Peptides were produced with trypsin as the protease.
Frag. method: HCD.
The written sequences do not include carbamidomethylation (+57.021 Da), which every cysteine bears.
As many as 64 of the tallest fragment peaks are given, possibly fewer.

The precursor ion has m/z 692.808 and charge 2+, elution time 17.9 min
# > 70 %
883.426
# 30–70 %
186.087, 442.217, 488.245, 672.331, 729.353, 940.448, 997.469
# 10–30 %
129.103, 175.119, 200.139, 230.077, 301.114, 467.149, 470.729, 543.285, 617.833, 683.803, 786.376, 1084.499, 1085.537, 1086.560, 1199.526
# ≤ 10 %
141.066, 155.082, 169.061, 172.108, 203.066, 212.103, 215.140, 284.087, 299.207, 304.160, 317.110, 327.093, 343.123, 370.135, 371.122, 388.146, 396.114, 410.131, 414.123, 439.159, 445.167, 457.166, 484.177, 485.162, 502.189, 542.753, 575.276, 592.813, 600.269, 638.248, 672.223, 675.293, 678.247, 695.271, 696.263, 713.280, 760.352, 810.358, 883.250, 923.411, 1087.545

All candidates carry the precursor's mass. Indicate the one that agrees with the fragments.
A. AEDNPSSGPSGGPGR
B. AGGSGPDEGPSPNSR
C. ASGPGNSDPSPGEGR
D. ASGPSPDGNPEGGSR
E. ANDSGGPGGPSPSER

ANDSGGPGGPSPSER (E).

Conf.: near certain, 99%
Annotation: 883.426 [y_9]; 672.331 [y_6]; 997.469 [y_11]; 442.217 [y_9(2+)]; 488.245 [y_4]; 940.448 [y_10]; 729.353 [y_7]; 186.087 [b_2]; 1084.499 [y_12]; 301.114 [b_3]; 1199.526 [y_13]; 786.376 [y_8]; 175.119 [y_1]; 683.803 [precursor-18(2+)]; 470.729 [y_10(2+)]; 230.077 [internal ND]; 502.189 [b_6]; 284.087 [b_3-17]; 388.146 [b_4]; 169.061 [b_2-17]; 370.135 [b_4-18]; 485.162 [b_6-17]; 203.066 [internal DS]; 317.110 [internal NDS]; 695.271 [b_9-18]; 575.276 [y_5]; 371.122 [b_4-17]; 600.269 [y_13(2+)]; 304.160 [y_2]; 713.280 [b_9]; 542.753 [y_12(2+)]; 155.082 [internal GP]; 445.167 [b_5]; 212.103 [internal GGP]; 696.263 [b_9-17]; 484.177 [b_6-18]; 638.248 [b_8-18]